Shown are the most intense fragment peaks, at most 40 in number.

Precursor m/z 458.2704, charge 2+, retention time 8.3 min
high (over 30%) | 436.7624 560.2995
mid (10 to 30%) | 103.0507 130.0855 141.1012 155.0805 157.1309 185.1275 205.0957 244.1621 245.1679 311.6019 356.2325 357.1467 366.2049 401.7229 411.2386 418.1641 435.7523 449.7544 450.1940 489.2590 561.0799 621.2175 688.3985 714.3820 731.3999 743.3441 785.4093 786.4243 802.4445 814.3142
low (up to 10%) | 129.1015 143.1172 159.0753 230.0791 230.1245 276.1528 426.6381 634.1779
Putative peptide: IAK[Carbamyl]AVNEK, 0.90
PTMs: carbamylation on K3; Precursor mass error: +8.4 ppm; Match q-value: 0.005; Order not shown by the fragments: V5-N6, E7-K8
Identified fragments: 276.1528 y2; 489.2590 y4; 560.2995 y5; 731.3999 y6; 366.2049 y6++; 802.4445 y7; 401.7229 y7++; 185.1275 b2; 356.2325 b3; 129.1015 y1-H2O; 130.0855 y1-NH3; 714.3820 y6-NH3; 785.4093 y7-NH3; 157.1309 a2; 449.7544 precursor-NH3++

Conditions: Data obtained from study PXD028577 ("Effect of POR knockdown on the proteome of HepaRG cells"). Sample source (organism): Homo sapiens. Conditions of this sample: strain: HepaRG; material: differentiated HepaRG cells. Proteins were proteolysed with trypsin. Acquisition was done on 6550 iFunnel Q-TOF LC/MS.